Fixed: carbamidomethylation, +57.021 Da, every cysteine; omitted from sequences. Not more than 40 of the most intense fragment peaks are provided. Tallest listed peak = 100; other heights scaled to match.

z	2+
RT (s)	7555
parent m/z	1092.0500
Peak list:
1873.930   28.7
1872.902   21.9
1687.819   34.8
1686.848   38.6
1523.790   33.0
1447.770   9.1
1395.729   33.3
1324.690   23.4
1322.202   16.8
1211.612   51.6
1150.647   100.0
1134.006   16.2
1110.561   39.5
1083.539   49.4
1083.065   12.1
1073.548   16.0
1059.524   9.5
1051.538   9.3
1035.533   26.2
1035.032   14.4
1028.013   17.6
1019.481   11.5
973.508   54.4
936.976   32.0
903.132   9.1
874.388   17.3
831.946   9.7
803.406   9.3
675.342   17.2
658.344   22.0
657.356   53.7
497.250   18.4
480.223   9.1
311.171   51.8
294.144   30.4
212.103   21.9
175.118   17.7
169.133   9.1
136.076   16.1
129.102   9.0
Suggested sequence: NPVWYQALTHGLNEEQRK
Match confidence: firm
Other contenders: n/a
Calculated mass: 2182.0919 Da
Share of listed intensity explained: 60%
Protein: Importin-7 (IPO7, O95373)
Taxon: Homo sapiens
Order not fixed by the main ion series: G11-L12, N13-K18
Identified fragments: {"y6": 803.41, "y8": 973.51, "y9": 1110.56, "y10": 1211.61, "y11": 1324.69, "y12": 1395.73, "y13": 1523.79, "y14": 1686.85, "y15": 1872.90, "y15^2+": 936.98, "y17^2+": 1035.03, "b2": 212.10, "b3": 311.17, "b4": 497.25, "b9": 1073.55, "y1-18": 129.10, "b3-17": 294.14, "b4-17": 480.22, "p-18^2+": 1083.07, "p-17^2+": 1083.54, "Y immonium": 136.08, "y17^2+ isotope": 1035.53}

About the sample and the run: The biological material was derived from Homo sapiens. Recorded for this sample: run type: fraction series; strain: HEK293; material: cells; dose: 250 µg peptide; fraction: 06. Proteins were subjected to digestion with trypsin. Ions fragmented via HCD.